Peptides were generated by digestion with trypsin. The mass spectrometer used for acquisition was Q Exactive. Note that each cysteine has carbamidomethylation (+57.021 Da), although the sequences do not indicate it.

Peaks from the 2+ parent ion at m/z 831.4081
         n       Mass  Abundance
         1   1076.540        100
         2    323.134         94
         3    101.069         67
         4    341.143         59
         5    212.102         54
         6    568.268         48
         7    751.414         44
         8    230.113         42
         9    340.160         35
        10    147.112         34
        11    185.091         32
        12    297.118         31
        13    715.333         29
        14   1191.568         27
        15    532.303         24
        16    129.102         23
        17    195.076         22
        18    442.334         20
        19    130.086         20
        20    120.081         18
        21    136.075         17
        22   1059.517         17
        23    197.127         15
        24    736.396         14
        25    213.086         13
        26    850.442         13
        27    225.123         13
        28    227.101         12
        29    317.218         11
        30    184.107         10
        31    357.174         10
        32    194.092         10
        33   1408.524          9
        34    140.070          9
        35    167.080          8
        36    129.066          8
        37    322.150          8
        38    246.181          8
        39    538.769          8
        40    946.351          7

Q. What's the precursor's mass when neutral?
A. 1660.802 Da, from (m/z − 1.00728) × 2.

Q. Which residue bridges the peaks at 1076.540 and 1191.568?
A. The peaks are 115.028 apart, matching aspartate (D) with residue mass 115.027.

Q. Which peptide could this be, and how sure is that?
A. QTQLDPENGFTNAVK
Assignment confidence: high
Alternatives: none close

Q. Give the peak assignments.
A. 101.069 is a1, 120.081 is imm(F), 129.102 is y1-H2O, 130.086 is y1-NH3, 147.112 is y1, 212.102 is b2-H2O, 213.086 is b2-NH3, 227.101 is int PE, 230.113 is b2, 246.181 is y2, 317.218 is y3, 340.160 is b3-H2O, 341.143 is b3-NH3, 357.174 is int QLD, 532.303 is y5, 538.769 is y10^2, 568.268 is b5-H2O, 736.396 is y7, 850.442 is y8, 1059.517 is y10-NH3, 1076.540 is y10, 1191.568 is y11

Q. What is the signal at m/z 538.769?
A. m/z 538.769 is labelled y10^2, which refers to the last 10 residues (PENGFTNAVK), charge 2+.

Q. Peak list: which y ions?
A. y1, y2, y3, y5, y7, y8, y10 and y11.

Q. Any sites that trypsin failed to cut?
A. No, none.

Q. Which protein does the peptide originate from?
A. Transposase (putative) YhgA-like domain-containing protein (HMPREF9195_00095, A0AA87NSU3, Treponema medium), residues 186 to 200 (other genes whose proteins hold it: 2).